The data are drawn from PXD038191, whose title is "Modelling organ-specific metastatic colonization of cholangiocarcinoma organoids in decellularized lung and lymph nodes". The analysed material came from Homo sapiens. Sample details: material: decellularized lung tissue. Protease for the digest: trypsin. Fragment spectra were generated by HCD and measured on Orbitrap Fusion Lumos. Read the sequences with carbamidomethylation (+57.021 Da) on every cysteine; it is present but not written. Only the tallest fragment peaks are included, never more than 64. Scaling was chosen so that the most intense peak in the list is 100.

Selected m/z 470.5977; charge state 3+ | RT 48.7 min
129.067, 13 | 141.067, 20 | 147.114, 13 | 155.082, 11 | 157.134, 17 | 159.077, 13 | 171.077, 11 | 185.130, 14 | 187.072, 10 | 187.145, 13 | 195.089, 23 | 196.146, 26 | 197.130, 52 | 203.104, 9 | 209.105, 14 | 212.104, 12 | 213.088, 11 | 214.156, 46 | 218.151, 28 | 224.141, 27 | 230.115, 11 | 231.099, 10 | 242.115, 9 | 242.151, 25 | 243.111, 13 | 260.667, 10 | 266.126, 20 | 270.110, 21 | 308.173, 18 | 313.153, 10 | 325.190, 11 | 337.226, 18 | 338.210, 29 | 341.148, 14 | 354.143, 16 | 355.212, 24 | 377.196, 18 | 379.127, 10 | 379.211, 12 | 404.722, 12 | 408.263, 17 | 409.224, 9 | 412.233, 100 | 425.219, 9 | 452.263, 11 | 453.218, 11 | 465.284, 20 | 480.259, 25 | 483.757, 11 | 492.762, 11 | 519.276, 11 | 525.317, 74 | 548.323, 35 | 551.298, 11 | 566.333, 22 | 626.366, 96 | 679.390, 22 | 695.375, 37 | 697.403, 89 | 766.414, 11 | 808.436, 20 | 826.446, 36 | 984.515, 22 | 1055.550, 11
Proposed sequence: QLLAGTEATLGHAK
Probability correct: 99%
Molecular formula: C61H104N18O20
Measured neutral mass: 1408.771 Da
Specificity: one end was not made by the enzyme
Peaks accounted for:
129.067, 13 <int. AG> | 141.067, 20 <int. GT-H2O> | 147.114, 13 <y1+> | 155.082, 11 <?> | 157.134, 17 <int. LA-CO> | 159.077, 13 <int. GT> | 171.077, 11 <?> | 185.130, 14 <int. LA> | 187.072, 10 <?> | 187.145, 13 <?> | 195.089, 23 <int. GH> | 196.146, 26 <?> | 197.130, 52 <?> | 203.104, 9 <int. TE-CO> | 209.105, 14 <int. HA> | 212.104, 12 <int. AGT-H2O> | 213.088, 11 <int. TE-H2O> | 214.156, 46 <a2+> | 218.151, 28 <y2+> | 224.141, 27 <b2-H2O+> | 230.115, 11 <int. AGT> | 231.099, 10 <int. TE> | 242.115, 9 <?> | 242.151, 25 <b2+> | 243.111, 13 <?> | 260.667, 10 <?> | 266.126, 20 <int. GHA> | 270.110, 21 <?> | 308.173, 18 <int. LGH> | 313.153, 10 <?> | 325.190, 11 <?> | 337.226, 18 <b3-H2O+> | 338.210, 29 <b3-NH3+> | 341.148, 14 <?> | 354.143, 16 <?> | 355.212, 24 <y3+> | 377.196, 18 <?> | 379.127, 10 <?> | 379.211, 12 <int. LGHA> | 404.722, 12 <y8-H2O++> | 408.263, 17 <b4-H2O+> | 409.224, 9 <int. TLGH> | 412.233, 100 <y4+> | 425.219, 9 <?> | 452.263, 11 <?> | 453.218, 11 <?> | 465.284, 20 <b5-H2O+> | 480.259, 25 <?> | 483.757, 11 <y10-H2O++> | 492.762, 11 <y10++> | 519.276, 11 <y11-H2O++> | 525.317, 74 <y5+> | 548.323, 35 <?> | 551.298, 11 <?> | 566.333, 22 <b6-H2O+> | 626.366, 96 <y6+> | 679.390, 22 <y7-H2O+> | 695.375, 37 <b7-H2O+> | 697.403, 89 <y7+> | 766.414, 11 <b8-H2O+> | 808.436, 20 <y8-H2O+> | 826.446, 36 <y8+> | 984.515, 22 <y10+> | 1055.550, 11 <y11+>